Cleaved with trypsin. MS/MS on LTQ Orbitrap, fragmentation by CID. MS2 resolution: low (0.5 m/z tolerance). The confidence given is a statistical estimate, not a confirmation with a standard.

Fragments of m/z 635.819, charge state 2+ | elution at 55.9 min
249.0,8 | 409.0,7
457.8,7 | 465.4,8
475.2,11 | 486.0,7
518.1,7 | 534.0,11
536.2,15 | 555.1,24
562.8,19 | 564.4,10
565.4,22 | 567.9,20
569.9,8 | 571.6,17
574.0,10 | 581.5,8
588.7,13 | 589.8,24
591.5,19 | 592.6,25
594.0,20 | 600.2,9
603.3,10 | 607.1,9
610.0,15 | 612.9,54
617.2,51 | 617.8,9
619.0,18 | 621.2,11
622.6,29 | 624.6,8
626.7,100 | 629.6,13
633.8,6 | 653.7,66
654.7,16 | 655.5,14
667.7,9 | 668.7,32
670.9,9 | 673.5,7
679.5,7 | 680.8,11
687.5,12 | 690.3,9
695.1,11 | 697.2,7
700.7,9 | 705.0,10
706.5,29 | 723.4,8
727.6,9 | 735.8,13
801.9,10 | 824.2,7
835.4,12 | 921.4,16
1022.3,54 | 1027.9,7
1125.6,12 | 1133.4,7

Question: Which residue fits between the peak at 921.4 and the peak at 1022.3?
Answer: The two peaks differ by 100.9; this matches threonine (T), residue mass 101.0.

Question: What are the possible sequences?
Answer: TM[+15.9949]TDAAVAAIYK
Certainty: 98%

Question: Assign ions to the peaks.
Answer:
  249.0 b_2
  465.4 b_4
  518.1 b_5-18
  536.2 b_5
  565.4 y_5
  607.1 b_6
  626.7 precursor-18(2+)
  921.4 y_9
  1022.3 y_10

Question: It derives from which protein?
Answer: Iron-containing alcohol dehydrogenase (Defa_02480, A0ABQ0E565), residues 385 to 396.

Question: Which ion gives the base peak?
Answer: It is precursor-18(2+) at m/z 626.7: the whole peptide after loss of water.